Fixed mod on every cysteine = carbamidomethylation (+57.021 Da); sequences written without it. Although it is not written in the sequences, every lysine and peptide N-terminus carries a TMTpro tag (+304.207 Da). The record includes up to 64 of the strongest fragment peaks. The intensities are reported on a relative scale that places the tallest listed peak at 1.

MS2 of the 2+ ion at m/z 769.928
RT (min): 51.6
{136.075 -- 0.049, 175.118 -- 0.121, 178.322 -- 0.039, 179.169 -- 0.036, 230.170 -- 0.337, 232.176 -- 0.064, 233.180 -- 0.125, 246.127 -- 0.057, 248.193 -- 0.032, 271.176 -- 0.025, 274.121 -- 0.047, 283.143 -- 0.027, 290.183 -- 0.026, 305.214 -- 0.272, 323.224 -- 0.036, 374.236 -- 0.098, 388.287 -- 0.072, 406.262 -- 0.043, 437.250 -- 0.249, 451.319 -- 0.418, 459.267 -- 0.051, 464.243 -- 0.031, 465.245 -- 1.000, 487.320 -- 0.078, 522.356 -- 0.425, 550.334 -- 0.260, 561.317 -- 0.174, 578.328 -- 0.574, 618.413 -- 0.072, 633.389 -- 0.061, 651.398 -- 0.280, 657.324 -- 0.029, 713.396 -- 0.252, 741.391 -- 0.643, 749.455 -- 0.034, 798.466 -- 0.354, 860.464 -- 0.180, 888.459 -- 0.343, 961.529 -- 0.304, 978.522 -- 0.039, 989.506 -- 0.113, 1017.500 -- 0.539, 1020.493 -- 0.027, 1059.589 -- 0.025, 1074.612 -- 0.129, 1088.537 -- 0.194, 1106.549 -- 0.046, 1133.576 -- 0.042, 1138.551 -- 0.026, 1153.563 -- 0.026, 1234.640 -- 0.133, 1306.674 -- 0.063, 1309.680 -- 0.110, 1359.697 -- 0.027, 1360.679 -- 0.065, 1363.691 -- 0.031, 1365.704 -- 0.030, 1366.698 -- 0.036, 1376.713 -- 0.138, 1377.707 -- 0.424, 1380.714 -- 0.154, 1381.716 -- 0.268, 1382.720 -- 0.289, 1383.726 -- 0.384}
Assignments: {"y1": 451.32, "y2": 522.36, "y3": 651.40, "y4": 798.47, "y5": 961.53, "y6": 1074.61, "b1": 465.25, "b2": 578.33, "b3": 741.39, "b4": 888.46, "b5": 1017.50, "b6": 1088.54, "y3-H2O": 633.39, "a1": 437.25, "a2": 550.33, "a3": 713.40, "a4": 860.46, "a5": 989.51, "imm. Y": 136.08, "whole tag": 305.21}
Match: CIYFEAK
Confidence: secure, 99%
Mods: only the fixed ones | Calculated mass: 1537.8460 Da | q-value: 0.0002 | Taxon: Homo sapiens | Observed mass: 1537.841 Da

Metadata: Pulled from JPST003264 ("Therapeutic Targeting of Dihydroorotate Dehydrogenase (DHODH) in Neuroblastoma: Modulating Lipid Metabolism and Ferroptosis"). The material is from Homo sapiens. Sample details: strain: SK-N-BE(2)C; material: cells; medium: DMEM with 10% fetal bovine serum; mixed conditions: Regorafenib vs DMSO vehicle, DHODH shRNA knockdown vs LacZ control; fraction: fraction 7. The proteins underwent trypsin digestion. These are HCD spectra acquired on Orbitrap Fusion Lumos.